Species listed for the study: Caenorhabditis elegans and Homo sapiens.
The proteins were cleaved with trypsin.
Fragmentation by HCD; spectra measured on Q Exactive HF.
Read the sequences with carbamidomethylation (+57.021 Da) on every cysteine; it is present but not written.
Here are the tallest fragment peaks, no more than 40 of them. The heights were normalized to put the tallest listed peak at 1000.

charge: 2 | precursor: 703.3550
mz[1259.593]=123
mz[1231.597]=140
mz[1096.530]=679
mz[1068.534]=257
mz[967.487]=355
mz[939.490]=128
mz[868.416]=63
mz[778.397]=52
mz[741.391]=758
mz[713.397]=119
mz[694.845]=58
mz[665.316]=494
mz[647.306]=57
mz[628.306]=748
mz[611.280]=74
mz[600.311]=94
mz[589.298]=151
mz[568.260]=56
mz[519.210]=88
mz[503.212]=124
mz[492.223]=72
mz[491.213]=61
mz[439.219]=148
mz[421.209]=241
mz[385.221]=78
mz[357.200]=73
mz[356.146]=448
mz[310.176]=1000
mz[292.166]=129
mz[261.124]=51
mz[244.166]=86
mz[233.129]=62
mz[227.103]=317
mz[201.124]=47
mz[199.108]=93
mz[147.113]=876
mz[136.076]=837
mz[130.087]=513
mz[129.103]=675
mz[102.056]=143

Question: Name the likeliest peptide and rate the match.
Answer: IDRNEIPEEYK (firm)

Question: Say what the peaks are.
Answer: {"102.056": "Imm-E", "129.103": "y1-H2O", "130.087": "y1-NH3", "136.076": "Imm-Y", "147.113": "y1", "199.108": "PE-CO internal", "201.124": "a2", "227.103": "PE internal", "292.166": "y2-H2O", "310.176": "y2", "356.146": "PEE internal", "385.221": "b3", "421.209": "y3-H2O", "439.219": "y3", "519.210": "PEEY internal", "568.260": "y4", "589.298": "y9++", "600.311": "a5", "611.280": "b5-NH3", "628.306": "b5", "647.306": "y5-H2O", "665.316": "y5", "694.845": "prec-NH3++", "713.397": "a6", "741.391": "b6", "778.397": "y6", "939.490": "a8", "967.487": "b8", "1068.534": "a9", "1096.530": "b9", "1231.597": "a10", "1259.593": "b10"}

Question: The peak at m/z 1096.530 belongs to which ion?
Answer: Peak m/z 1096.530 -> b9: the first 9 residues (IDRNEIPEE), charge 1+.

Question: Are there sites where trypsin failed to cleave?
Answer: 1, C-terminal to R3.

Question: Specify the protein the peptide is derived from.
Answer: MICOS complex subunit MIC19 (chch-3, Q21551, Caenorhabditis elegans), residues 18 to 28.